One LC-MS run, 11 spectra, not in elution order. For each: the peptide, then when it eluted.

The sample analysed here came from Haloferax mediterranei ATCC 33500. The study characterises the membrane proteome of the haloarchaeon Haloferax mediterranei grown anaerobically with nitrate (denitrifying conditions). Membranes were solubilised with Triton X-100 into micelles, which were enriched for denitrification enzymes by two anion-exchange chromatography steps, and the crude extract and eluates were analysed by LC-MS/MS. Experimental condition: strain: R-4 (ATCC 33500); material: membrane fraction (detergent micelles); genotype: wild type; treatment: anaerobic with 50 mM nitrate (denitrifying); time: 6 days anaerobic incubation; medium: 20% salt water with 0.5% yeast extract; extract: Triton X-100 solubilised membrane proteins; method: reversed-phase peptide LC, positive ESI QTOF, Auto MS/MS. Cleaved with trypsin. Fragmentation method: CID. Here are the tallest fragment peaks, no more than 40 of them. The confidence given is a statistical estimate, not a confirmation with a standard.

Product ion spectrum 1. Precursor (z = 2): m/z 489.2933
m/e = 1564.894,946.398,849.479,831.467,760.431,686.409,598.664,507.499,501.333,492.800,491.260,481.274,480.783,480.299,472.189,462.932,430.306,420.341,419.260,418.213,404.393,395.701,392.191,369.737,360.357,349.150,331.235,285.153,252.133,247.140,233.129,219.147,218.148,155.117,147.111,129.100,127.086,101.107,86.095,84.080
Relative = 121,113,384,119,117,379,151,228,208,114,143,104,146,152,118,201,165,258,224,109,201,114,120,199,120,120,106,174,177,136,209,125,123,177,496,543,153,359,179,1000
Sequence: KYGQAVIAK (confidence 99%)
Matched peaks: 84.080: imm(K-NH3); 86.095: imm(L/I); 101.107: a1+; 129.100: y1-H2O+; 147.111: y1+; 218.148: y2+; 331.235: y3+; 349.150: YGQ internal; 430.306: y4+; 480.783: precursor-NH3++; 501.333: y5+; 686.409: y7+; 760.431: b7+; 831.467: b8+; 849.479: y8+
RT (min): 17.9

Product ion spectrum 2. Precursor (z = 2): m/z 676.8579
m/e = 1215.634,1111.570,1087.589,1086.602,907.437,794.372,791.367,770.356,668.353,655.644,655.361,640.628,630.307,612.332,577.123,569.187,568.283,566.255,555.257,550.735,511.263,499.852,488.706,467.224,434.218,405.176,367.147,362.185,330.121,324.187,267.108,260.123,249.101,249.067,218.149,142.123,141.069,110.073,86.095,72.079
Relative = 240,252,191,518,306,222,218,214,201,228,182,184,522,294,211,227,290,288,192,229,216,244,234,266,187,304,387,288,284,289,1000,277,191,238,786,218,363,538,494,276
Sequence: HELADEVLLDAK (confidence 99%)
Matched peaks: 72.079: imm(V); 86.095: imm(L/I); 110.073: imm(H); 218.149: y2+; 249.101: b2-H2O+; 267.108: b2+; 362.185: b3-H2O+; 566.255: b5+; 568.283: b10++; 794.372: b7+; 1086.602: y10+; 1215.634: y11+
RT (min): 57.2

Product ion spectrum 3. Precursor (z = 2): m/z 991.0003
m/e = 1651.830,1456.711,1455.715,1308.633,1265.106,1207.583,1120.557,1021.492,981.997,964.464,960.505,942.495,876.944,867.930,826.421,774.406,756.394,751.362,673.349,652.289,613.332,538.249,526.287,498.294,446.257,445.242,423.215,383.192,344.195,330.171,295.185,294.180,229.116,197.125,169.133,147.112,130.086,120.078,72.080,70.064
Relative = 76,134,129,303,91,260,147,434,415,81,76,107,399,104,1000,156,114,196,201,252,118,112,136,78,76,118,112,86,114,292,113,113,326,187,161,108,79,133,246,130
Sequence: VETPVFTSVGNVVNDEFK (confidence 99%)
Matched peaks: 70.064: imm(P); 72.080: imm(V); 120.078: imm(F); 130.086: y1-NH3+; 147.112: y1+; 229.116: b2+; 294.180: y2+; 330.171: b3+; 344.195: PVF internal; 445.242: TPVF internal; 498.294: a5+; 526.287: b5+; 538.249: y4+; 652.289: y5+; 673.349: b6+; 751.362: y6+; 756.394: b7-H2O+; 774.406: b7+; 826.421: y15++; 867.930: y16-H2O++; 876.944: y16++; 942.495: b9-H2O+; 960.505: b9+; 964.464: y8+; 981.997: precursor-H2O++; 1021.492: y9+; 1120.557: y10+; 1207.583: y11+; 1308.633: y12+; 1455.715: y13+; 1456.711: y13+ 13C; 1651.830: y15+
RT (min): 87.2

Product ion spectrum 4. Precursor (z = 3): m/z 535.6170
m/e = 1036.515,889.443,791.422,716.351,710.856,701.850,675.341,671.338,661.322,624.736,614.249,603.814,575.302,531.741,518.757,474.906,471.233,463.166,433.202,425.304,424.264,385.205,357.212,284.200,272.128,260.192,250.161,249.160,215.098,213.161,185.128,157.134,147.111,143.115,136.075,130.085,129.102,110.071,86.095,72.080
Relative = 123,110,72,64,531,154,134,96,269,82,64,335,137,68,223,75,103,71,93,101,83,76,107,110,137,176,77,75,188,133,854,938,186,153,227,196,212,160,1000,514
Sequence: ALVDGLFDVHDYLK (confidence 99%)
Matched peaks: 72.080: imm(V); 86.095: imm(L/I); 110.071: imm(H); 129.102: y1-H2O+; 130.085: y1-NH3+; 136.075: imm(Y); 147.111: y1+; 157.134: a2+; 185.128: b2+; 213.161: LV internal; 260.192: y2+; 284.200: b3+; 385.205: LVDG internal; 518.757: y8++; 575.302: y9++; 603.814: y10++; 661.322: y11++; 675.341: y5+; 701.850: y12-H2O++; 710.856: y12++; 889.443: y7+; 1036.515: y8+
RT (min): 93.0

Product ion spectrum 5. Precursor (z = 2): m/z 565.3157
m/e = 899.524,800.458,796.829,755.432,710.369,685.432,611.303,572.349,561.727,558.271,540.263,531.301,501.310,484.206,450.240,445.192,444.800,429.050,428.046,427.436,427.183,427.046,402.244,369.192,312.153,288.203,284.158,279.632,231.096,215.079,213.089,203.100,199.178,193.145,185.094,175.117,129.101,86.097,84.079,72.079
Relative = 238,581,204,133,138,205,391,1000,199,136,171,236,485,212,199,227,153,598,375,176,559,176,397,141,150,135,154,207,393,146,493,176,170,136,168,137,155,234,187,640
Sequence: ETVDLAVNLR (confidence 99%)
Matched peaks: 72.079: imm(V); 86.097: imm(L/I); 175.117: y1+; 203.100: a2+; 213.089: b2-H2O+; 231.096: b2+; 288.203: y2+; 312.153: b3-H2O+; 402.244: y3+; 427.183: b4-H2O+; 445.192: b4+; 501.310: y4+; 540.263: b5-H2O+; 558.271: b5+; 572.349: y5+; 611.303: b6-H2O+; 685.432: y6+; 710.369: b7-H2O+; 800.458: y7+; 899.524: y8+
RT (min): 59.4

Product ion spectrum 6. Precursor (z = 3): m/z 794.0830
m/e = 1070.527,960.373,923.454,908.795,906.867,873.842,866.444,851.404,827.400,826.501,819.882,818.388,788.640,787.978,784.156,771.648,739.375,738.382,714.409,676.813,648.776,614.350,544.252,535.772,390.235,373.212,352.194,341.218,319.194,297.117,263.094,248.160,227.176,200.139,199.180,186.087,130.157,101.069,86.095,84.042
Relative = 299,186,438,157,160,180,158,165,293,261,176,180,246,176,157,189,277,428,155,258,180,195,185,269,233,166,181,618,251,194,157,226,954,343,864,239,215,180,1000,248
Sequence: LINISSVVGQQGNFGQANYAATK (confidence 99%)
Matched peaks: 86.095: imm(L/I); 186.087: GQ internal; 199.180: a2+; 227.176: b2+; 248.160: y2+; 319.194: y3+; 341.218: b3+; 373.212: y4-NH3+; 390.235: y4+; 535.772: y10++; 676.813: y13-NH3++; 738.382: y7+; 818.388: y16-H2O++; 826.501: b8+; 827.400: y16++; 866.444: y8+; 923.454: y9+; 1070.527: y10+
RT (min): 78.5

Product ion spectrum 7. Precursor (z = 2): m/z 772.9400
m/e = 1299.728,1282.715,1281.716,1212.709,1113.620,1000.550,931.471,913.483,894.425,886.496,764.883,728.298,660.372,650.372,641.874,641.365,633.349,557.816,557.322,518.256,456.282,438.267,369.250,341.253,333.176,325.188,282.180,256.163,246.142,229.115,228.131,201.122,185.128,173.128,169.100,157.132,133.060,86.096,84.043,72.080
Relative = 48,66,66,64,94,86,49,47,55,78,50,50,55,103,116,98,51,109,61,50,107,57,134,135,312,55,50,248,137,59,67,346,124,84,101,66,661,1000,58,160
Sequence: IAAISGPYLNLVSLN (confidence 99%)
Matched peaks: 72.080: imm(V); 86.096: imm(L/I); 133.060: y1+; 157.132: a2+; 173.128: IS-CO internal; 185.128: b2+; 201.122: IS internal; 229.115: y2-NH3+; 246.142: y2+; 256.163: b3+; 333.176: y3+; 341.253: a4+; 369.250: b4+; 438.267: b5-H2O+; 456.282: b5+; 641.365: y6-H2O+; 886.496: b9+; 1000.550: b10+; 1113.620: b11+; 1212.709: b12+; 1281.716: b13-H2O+; 1282.715: b13-NH3+; 1299.728: b13+
RT (min): 100.0

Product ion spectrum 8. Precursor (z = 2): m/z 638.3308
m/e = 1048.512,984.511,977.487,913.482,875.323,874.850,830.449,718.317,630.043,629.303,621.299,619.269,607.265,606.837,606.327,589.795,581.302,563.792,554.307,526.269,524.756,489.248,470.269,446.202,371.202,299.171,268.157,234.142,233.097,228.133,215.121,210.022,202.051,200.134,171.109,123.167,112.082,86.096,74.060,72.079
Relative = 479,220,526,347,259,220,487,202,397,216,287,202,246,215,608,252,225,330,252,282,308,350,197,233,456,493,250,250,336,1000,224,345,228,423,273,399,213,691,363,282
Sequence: NLAM(+15.99)FAAAVHSK (confidence 99%)
Matched peaks: 72.079: imm(V); 86.096: imm(L/I); 200.134: a2+; 228.133: b2+; 234.142: y2+; 299.171: b3+; 371.202: y3+; 446.202: b4+; 470.269: y4+; 489.248: y9++; 524.756: y10++; 581.302: y11++; 606.327: precursor-CH4SO++; 718.317: b7-NH3+; 830.449: y8+; 913.482: y9-CH4SO+; 977.487: y9+; 1048.512: y10+
RT (min): 49.8

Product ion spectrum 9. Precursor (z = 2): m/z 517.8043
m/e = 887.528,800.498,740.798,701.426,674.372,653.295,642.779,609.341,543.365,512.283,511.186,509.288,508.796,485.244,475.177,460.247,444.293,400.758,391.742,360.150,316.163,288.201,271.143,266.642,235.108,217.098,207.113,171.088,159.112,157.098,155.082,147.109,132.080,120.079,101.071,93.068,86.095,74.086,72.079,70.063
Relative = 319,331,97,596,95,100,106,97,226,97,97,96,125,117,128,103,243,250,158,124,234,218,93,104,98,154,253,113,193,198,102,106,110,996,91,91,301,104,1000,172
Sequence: FSVGTVGVLR (confidence 99%)
Matched peaks: 72.079: imm(V); 86.095: imm(L/I); 120.079: imm(F); 157.098: VG internal; 207.113: a2+; 217.098: b2-H2O+; 235.108: b2+; 288.201: y2+; 316.163: b3-H2O+; 391.742: y8-H2O++; 400.758: y8++; 444.293: y4+; 508.796: precursor-H2O++; 509.288: precursor-NH3++; 543.365: y5+; 701.426: y7+; 800.498: y8+; 887.528: y9+
RT (min): 64.0

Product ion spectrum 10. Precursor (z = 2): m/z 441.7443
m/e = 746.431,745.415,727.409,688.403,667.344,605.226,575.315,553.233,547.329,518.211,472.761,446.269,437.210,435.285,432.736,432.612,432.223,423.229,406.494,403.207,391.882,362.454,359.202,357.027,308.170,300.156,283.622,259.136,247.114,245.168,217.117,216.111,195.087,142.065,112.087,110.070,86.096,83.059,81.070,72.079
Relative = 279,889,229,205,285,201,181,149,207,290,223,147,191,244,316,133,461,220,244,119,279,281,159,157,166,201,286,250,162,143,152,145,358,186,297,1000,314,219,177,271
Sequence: HGLEGLTR (confidence 99%)
Matched peaks: 86.096: imm(L/I); 110.070: imm(H); 112.087: imm(R-NH3); 195.087: b2+; 259.136: y2-NH3+; 300.156: GLE internal; 308.170: b3+; 432.736: precursor-H2O++; 437.210: b4+; 446.269: y4+; 575.315: y5+; 688.403: y6+; 727.409: y7-H2O+; 745.415: y7+
RT (min): 24.6

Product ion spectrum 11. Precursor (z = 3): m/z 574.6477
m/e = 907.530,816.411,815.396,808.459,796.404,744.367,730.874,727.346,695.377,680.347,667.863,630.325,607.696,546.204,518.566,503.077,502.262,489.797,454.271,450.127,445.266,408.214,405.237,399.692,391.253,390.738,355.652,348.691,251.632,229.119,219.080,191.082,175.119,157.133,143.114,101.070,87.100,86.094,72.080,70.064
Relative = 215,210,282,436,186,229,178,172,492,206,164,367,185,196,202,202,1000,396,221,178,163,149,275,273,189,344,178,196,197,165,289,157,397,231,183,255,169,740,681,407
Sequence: IDGRPVGIVANQPTER (confidence 99%)
Matched peaks: 70.064: imm(P); 72.080: imm(V); 86.094: imm(L/I); 101.070: imm(Q); 175.119: y1+; 229.119: b2+; 251.632: y4++; 399.692: y7-NH3++; 445.266: b9-H2O++; 454.271: b9++; 489.797: b10++; 502.262: y4+; 630.325: y5+; 695.377: b7+; 727.346: y6-NH3+; 744.367: y6+; 796.404: y15-NH3++; 808.459: b8+; 815.396: y7+; 907.530: b9+
RT (min): 39.3